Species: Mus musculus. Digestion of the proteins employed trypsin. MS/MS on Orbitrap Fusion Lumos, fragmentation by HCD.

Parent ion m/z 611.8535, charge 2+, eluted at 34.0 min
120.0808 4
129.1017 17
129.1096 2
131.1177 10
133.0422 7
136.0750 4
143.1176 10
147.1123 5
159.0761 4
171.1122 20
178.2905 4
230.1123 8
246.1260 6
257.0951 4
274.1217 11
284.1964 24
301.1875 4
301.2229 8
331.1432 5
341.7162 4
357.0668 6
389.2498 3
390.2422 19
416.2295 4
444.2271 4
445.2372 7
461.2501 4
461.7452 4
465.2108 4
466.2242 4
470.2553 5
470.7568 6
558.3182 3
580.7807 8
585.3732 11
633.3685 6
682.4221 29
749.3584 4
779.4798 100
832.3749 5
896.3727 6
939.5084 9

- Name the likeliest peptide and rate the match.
  #1 AVLC[+57.0215]PPPVK[+114.0429]K, almost certain, 99%

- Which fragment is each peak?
  y1-18	129.10
imm(C(cam))	133.04
a2	143.12
y1	147.11
b2	171.11
LC[+57.0215]-28 internal	246.13
LC[+57.0215] internal	274.12
b3	284.20
y5^2+	341.72
y2	389.25
y6^2+	390.24
a4	416.23
b4	444.23
y7-17^2+	461.75
y7^2+	470.26
y7^2+ isotope	470.76
y4	585.37
PPPVK[+114.0429] internal	633.37
y5	682.42
y6	779.48
y7	939.51

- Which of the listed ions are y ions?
  y1, y2, y4, y5, y6 and y7.